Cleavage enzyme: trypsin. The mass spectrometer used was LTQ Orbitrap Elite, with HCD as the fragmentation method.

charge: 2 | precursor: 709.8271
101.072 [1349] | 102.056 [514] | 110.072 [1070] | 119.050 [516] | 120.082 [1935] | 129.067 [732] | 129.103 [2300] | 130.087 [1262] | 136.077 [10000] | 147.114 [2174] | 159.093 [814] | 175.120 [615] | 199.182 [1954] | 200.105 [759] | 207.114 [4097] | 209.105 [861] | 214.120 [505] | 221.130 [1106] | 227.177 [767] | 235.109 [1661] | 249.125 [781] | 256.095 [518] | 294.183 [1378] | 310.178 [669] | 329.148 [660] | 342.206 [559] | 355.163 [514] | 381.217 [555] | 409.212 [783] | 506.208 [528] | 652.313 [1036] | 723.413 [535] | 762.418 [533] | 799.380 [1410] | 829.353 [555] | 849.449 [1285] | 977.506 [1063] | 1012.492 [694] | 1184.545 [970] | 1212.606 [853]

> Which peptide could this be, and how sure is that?
YAGDGGVFGWDFK
Estimated probability: 99%
Alternatives: nothing close

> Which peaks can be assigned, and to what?
internal AG-CO (101.072); F immonium (120.082); internal AG (129.067); y1-H2O (129.103); y1-NH3 (130.087); Y immonium (136.077); y1 (147.114); W immonium (159.093); a2 (207.114); internal GGV (214.120); b2 (235.109); y2 (294.183); internal DGGV (329.148); y3 (409.212); internal FGWD (506.208); y5 (652.313); y6 (799.380); y9 (1012.492); y11 (1184.545)

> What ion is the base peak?
m/z 136.077: Y immonium, the immonium ion of tyrosine.

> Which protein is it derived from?
Dolichol-phosphate mannosyltransferase subunit 1 (DPM1, A0A1D8PEA2), residues 127 to 139.

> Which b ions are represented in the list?
b2.

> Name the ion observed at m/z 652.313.
The peak at m/z 652.313 is the ion y5, which here means the last 5 residues (GWDFK), charge 1+.